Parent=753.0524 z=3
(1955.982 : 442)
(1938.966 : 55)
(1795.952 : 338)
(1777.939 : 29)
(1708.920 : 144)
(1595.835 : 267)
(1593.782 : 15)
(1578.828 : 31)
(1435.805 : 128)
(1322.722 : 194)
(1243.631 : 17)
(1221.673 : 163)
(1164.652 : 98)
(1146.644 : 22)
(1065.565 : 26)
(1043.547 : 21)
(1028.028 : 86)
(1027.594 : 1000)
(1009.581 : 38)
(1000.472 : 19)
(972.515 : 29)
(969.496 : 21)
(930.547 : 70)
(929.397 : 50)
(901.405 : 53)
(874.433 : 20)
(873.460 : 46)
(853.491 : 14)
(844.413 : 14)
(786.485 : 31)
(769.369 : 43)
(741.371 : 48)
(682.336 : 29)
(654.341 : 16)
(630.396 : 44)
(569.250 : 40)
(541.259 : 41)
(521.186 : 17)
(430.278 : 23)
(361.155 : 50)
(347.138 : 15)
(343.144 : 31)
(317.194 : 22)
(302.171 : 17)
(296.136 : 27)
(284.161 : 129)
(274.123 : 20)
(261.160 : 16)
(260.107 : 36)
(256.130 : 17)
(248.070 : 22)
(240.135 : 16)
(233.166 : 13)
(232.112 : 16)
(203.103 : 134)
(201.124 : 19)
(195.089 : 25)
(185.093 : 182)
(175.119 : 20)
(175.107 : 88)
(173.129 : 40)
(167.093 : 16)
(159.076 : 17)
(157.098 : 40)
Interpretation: TTVC(cam)SLC(cam)LTGHPGSGVSLLAAR, 99%
Modifications: carbamidomethylation on C4 and carbamidomethylation on C7
Elemental formula: C94H161N29O31S2
Calculated monoisotopic mass: 2256.1355 Da
Bonds covered: 16 of 21
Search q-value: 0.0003
Stretches of unproven order: G13-S14, G15-V16, S17-L18
Ions assigned: GV internal (157.098), TG internal (159.076), GH-CO internal (167.093), TV-CO internal (173.129), a2 (175.107), y1 (175.119), b2-H2O (185.093), GH internal (195.089), TV internal (201.124), b2 (203.103), VC(cam)-CO internal (232.112), C(cam)S internal (248.070), VC(cam) internal (260.107), LC(cam) internal (274.123), b3-H2O (284.161), TGH internal (296.136), b3 (302.171), y3 (317.194), TVC(cam)-H2O internal (343.144), VC(cam)S internal (347.138), TVC(cam) internal (361.155), y4 (430.278), C(cam)SLC(cam) internal (521.186), y6 (630.396), y8 (786.485), y10 (930.547), y19-H2O++ (969.496), y11-H2O (1009.581), y11 (1027.594), y20++ (1028.028), y12-H2O (1146.644), y12 (1164.652), y13 (1221.673), y14 (1322.722), y15 (1435.805), y16 (1595.835), y17 (1708.920), y18-H2O (1777.939), y18 (1795.952), y19-NH3 (1938.966), y19 (1955.982)

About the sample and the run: Sample from Streptomyces rimosus subsp. rimosus. Conditions of this sample: material: cells. Cleavage enzyme: trypsin. Data acquired on Q Exactive HF. Where isotope peaks gave a fragment's charge, it was converted to its singly charged m/z.